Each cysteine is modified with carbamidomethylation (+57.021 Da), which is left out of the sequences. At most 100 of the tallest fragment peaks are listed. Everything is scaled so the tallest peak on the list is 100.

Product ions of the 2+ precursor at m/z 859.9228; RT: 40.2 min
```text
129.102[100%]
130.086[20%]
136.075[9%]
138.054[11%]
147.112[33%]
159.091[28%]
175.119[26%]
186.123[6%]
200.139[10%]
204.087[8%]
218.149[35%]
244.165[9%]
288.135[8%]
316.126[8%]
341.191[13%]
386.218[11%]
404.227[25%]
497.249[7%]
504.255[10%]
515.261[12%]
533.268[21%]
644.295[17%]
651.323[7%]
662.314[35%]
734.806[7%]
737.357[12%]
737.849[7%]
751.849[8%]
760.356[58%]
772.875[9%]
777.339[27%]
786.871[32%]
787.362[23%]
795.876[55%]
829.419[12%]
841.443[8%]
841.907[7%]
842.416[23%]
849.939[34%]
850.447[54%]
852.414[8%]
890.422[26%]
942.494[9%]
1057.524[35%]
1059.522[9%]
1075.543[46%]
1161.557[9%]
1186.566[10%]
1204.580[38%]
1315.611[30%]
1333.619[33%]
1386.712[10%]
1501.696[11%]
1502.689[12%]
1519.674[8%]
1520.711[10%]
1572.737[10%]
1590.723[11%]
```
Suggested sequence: KAWEEGKIDEEWAK [0.99]
Modifications: none
Elemental formula: C78H115N19O25
Theoretical neutral mass: 1717.8312 Da
Observed mass: 1717.831 Da
Marked peaks:
129.10 → y1-H2O
130.09 → y1-NH3
147.11 → y1
159.09 → imm. W
186.12 → internal-GK
200.14 → b2
218.15 → y2
288.14 → internal-WE-CO
316.13 → internal-WE
386.22 → b3
404.23 → y3
497.25 → b4-H2O
515.26 → b4
533.27 → y4
644.30 → b5
662.31 → y5
751.85 → y12-NH3²⁺
760.36 → y12²⁺
777.34 → y6
786.87 → b13²⁺
787.36 → y13-NH3²⁺
795.88 → y13²⁺
829.42 → b7
890.42 → y7
942.49 → b8
1057.52 → b9
1075.54 → y9
1186.57 → b10
1204.58 → y10
1315.61 → b11
1333.62 → y11
1501.70 → b12
1502.69 → y12-NH3
1572.74 → b13
1590.72 → y13

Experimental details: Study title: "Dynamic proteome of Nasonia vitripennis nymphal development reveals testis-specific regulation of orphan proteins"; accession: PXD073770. The sample analysed here came from Nasonia vitripennis. Enzyme used for proteolysis: trypsin. The instrument used was Q Exactive HF.